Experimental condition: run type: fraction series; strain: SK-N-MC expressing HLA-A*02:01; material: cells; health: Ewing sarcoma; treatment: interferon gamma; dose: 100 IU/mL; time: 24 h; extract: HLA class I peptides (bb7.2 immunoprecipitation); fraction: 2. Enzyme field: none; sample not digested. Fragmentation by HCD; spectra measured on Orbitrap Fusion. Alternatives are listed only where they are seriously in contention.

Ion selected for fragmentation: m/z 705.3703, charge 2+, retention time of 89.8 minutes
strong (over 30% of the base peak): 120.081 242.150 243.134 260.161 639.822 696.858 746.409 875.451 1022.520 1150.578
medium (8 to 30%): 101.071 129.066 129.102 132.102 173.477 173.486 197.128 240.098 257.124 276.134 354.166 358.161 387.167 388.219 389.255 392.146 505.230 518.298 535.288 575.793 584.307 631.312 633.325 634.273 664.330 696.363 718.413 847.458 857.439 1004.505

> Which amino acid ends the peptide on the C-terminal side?
It is leucine or isoleucine (L/I).

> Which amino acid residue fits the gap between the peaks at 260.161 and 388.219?
Gap: 128.058 | Match: glutamine (Q) | Residue mass: 128.059

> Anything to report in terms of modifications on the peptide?
Modifications to report: none.

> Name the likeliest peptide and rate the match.
KLFEDLEFQQL
Conf.: very high

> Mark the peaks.
132.102: y1+ | 260.161: y2+ | 388.219: y3+ | 535.288: y4+ | 664.330: y5+ | 389.255: b3+ | 518.298: b4+ | 633.325: b5+ | 746.409: b6+ | 875.451: b7+ | 1022.520: b8+ | 1150.578: b9+ | 575.793: b9++ | 639.822: b10++ | 242.150: y2-H2O+ | 243.134: y2-NH3+ | 857.439: b7-H2O+ | 1004.505: b8-H2O+ | 631.312: b10-NH3++ | 718.413: a6+ | 847.458: a7+ | 696.363: precursor-H2O++ | 696.858: precursor-NH3++ | 257.124: QQ internal | 276.134: FQ internal | 358.161: EDL internal | 392.146: FED internal | 505.230: LFED internal | 101.071: imm. Q | 120.081: imm. F

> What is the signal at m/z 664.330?
m/z 664.330, ion y5+, the last 5 residues (EFQQL), charge 1+.